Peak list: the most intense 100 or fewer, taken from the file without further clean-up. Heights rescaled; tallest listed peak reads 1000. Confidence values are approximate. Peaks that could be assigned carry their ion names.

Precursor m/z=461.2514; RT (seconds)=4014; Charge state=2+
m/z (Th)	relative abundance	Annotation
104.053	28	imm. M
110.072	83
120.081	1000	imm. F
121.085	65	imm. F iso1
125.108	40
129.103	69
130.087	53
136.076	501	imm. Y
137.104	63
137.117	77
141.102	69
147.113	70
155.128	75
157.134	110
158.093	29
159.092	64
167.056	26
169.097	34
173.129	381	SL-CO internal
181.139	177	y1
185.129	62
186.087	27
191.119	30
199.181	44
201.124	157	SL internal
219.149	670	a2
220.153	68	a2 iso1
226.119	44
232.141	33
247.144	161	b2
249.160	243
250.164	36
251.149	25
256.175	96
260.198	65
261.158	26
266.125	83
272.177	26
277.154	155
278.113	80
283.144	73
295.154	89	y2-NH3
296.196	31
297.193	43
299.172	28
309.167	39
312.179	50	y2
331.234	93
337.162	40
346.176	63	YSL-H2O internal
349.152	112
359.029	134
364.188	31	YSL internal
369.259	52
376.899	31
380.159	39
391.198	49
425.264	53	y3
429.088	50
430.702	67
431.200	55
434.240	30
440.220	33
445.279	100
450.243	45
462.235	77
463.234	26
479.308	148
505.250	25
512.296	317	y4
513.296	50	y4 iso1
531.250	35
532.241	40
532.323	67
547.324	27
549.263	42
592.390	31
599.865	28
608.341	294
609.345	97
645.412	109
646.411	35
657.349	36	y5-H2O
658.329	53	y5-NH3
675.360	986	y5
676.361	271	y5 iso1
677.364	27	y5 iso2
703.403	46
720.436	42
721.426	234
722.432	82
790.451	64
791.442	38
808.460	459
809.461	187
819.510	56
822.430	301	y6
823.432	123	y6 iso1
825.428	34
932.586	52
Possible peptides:
- VFYSLMR(+6.02) [99%]
Modifications: a heavy SILAC label on R7 | Molecular formula: C37[13C]6H66N10O10S | Calculated mass: 920.4885 Da | Bond coverage: 6 of 6 | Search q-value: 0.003 | Protein: Epoxide hydrolase 1 (EPHX1, P07099) | Protein positions: 289-295 | Species: Homo sapiens | Neutral mass: 920.488 Da | Residues the ladder does not order: none

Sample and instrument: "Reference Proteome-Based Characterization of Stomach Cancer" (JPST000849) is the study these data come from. The sample was prepared from Homo sapiens. Digest: trypsin. Fragmentation: HCD; instrument: Q Exactive.